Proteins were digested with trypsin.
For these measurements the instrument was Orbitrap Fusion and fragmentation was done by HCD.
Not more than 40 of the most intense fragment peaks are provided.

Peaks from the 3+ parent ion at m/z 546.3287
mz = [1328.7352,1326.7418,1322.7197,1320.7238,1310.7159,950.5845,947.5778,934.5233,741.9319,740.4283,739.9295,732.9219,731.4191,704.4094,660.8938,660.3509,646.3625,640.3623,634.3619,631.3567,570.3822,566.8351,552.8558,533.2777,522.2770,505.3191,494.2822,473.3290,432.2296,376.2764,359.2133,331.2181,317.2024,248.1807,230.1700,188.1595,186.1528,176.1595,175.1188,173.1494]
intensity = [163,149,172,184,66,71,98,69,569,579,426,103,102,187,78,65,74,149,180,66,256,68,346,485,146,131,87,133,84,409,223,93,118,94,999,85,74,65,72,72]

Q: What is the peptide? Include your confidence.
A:
* (+229.16)-STDLK(+229.16)EEK(+229.16), 0.99

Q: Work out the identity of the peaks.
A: 230.1700 is intact tag, 317.2024 is b1, 376.2764 is y1, 505.3191 is y2, 533.2777 is b3, 552.8558 is y5++, 566.8351 is b6++, 631.3567 is b7++, 634.3619 is y3, 646.3625 is b4, 660.8938 is y7++